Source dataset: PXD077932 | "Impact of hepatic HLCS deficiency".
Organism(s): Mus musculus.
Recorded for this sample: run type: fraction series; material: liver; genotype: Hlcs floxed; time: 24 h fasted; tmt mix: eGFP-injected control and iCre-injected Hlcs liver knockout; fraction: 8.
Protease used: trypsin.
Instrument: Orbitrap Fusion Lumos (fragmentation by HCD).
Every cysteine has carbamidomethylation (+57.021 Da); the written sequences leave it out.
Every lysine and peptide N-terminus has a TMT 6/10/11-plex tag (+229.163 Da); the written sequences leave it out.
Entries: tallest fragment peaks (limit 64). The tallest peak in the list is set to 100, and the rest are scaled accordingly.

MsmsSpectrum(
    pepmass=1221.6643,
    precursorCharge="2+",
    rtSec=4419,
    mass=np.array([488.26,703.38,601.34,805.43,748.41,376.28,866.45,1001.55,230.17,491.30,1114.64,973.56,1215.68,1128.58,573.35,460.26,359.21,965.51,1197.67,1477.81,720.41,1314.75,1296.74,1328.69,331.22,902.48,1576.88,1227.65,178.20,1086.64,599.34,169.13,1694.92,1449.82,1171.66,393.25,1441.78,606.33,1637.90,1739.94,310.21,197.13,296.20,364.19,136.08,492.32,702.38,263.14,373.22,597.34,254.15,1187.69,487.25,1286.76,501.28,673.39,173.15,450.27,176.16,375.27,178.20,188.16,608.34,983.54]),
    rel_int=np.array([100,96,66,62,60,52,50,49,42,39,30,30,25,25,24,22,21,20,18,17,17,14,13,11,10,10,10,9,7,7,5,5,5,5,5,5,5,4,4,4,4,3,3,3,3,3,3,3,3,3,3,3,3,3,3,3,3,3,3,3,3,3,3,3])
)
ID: EEIFGPVLTVYVYPDDK (confidence 0.99)
Molecular formula: C110[13C]8H178N20[15N]2O33
Precursor mass error: +0.2 ppm
Share of listed intensity explained: 94%
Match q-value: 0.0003
Protein match: Delta-1-pyrroline-5-carboxylate dehydrogenase, mitochondrial (Aldh4a1, Q8CHT0)
Protein positions: 445-461
Taxon: Mus musculus
Order not shown by the fragments: none
Annotated peaks: [(136.08, "imm Y"), (169.13, "PV-28 internal"), (197.13, "PV internal"), (230.17, "intact tag"), (254.15, "GPV internal"), (263.14, "VY internal"), (310.21, "PVL internal"), (331.22, "a1"), (359.21, "b1"), (364.19, "TVY internal"), (376.28, "y1"), (460.26, "a2"), (488.26, "b2"), (491.30, "y2"), (573.35, "a3"), (601.34, "b3"), (606.33, "y3"), (673.39, "PVLTVY internal"), (703.38, "y4"), (720.41, "a4"), (748.41, "b4"), (805.43, "b5"), (866.45, "y5"), (902.48, "b6"), (965.51, "y6"), (973.56, "a7"), (983.54, "b7-18"), (1001.55, "b7"), (1086.64, "a8"), (1114.64, "b8"), (1128.58, "y7"), (1187.69, "a9"), (1197.67, "b9-18"), (1215.68, "b9"), (1227.65, "y8"), (1286.76, "a10"), (1296.74, "b10-18"), (1314.75, "b10"), (1328.69, "y9"), (1441.78, "y10"), (1449.82, "a11"), (1477.81, "b11"), (1576.88, "b12"), (1637.90, "y12"), (1694.92, "y13"), (1739.94, "b13")]